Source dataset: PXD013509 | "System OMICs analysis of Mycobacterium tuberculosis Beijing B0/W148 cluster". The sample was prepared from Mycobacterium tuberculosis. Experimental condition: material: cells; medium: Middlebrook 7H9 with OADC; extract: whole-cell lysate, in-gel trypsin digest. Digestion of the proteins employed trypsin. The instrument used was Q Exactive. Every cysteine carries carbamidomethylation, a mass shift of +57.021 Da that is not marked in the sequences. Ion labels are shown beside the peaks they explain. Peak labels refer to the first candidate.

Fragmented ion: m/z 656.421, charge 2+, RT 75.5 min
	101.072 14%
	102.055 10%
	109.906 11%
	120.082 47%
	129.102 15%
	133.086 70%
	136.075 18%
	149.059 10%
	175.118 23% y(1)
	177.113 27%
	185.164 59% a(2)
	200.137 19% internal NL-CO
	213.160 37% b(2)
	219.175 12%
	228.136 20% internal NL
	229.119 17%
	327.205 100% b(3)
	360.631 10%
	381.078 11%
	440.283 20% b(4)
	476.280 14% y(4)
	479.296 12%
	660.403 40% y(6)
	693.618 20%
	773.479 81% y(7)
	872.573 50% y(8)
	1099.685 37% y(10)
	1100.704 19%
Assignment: LVNLVIALLSTR
P(correct): 0.99
Chemical formula: C60H110N16O16; Cleavages seen: 7 of 11; Precursor neutral mass: 1310.827 Da; Order not fixed by the main ion series: L1-V2, A7-L8, L9-T11